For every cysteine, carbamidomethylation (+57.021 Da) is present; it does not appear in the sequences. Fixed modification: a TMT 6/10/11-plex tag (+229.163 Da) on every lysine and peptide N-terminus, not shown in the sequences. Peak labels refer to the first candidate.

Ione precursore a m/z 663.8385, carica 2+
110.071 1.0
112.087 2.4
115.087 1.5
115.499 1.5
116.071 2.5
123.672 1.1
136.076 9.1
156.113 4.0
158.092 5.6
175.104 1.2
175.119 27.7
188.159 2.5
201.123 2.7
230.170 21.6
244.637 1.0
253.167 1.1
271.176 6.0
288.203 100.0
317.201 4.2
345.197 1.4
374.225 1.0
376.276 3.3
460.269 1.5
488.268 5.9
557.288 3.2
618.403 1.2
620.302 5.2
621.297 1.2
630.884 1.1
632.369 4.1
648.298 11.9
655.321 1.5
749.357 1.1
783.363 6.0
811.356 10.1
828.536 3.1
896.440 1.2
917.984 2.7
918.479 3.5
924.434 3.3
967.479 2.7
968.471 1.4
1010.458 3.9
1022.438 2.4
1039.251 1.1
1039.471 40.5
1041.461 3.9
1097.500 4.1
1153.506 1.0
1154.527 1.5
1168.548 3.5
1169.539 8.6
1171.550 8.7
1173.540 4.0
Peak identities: [(112.087, "imm R-NH3"), (136.076, "imm Y"), (158.092, "y1-NH3"), (175.119, "y1"), (230.170, "intact tag"), (271.176, "y2-NH3"), (288.203, "y2"), (317.201, "b1"), (374.225, "b2"), (460.269, "a3"), (488.268, "b3"), (620.302, "a4"), (648.298, "b4"), (655.321, "p-NH3++"), (783.363, "a5"), (811.356, "b5"), (924.434, "b6"), (1010.458, "y8"), (1022.438, "b7-NH3"), (1039.471, "b7")]
Match: SGNCYLDIR [0.99]
Modified residues: only the fixed ones
Intensity explained: 75%
From protein: Fibrillin-1 (FBN1, P35555)
Precursor neutral mass: 1325.662 Da

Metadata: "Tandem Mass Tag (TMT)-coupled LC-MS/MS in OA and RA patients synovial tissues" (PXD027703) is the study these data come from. Sample organism: Homo sapiens. The protein sample was treated with trypsin for digestion. These are HCD spectra acquired on Q Exactive.